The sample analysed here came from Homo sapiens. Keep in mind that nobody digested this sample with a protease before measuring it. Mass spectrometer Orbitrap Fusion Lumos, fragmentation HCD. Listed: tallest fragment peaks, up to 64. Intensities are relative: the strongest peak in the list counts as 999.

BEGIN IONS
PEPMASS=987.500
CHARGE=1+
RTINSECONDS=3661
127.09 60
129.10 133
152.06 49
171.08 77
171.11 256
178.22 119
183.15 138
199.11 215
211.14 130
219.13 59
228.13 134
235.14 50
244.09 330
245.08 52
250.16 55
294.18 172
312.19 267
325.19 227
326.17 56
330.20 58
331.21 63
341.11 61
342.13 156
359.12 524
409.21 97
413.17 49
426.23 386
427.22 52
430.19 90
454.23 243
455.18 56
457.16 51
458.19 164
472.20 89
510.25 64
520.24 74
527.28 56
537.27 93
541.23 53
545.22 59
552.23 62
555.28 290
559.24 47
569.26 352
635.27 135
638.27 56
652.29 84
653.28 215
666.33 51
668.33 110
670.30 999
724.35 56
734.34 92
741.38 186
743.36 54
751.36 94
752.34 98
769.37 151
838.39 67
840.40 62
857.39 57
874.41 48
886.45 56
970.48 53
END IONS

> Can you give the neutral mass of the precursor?
986.493 Da, found by subtracting 1.00728 from the m/z and multiplying the difference by 1.

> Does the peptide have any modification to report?
No, none.

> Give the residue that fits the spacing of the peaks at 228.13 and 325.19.
The step is 97.06; proline (P) has residue mass 97.05 and matches it.

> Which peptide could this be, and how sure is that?
INPETDVSL (99%)

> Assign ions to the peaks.
670.30 -> b6; 426.23 -> a4; 555.28 -> b5; 454.23 -> b4; 325.19 -> b3; 653.28 -> b6-17; 741.38 -> a7; 769.37 -> b7; 228.13 -> b2; 752.34 -> b7-17; 751.36 -> b7-18; 537.27 -> b5-18; 652.29 -> b6-18; 838.39 -> b8-18; 219.13 -> y2; 857.39 -> y8-17; 527.28 -> a5; 970.48 -> parent-17; 874.41 -> y8

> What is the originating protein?
Testis-expressed protein 15 (TEX15, Q9BXT5), residues 2496 to 2504.

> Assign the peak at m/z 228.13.
You are looking at b2 at m/z 228.13, which corresponds to the first 2 residues (IN), charge 1+.

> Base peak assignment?
m/z 670.30 represents b6, namely the first 6 residues (INPETD), charge 1+.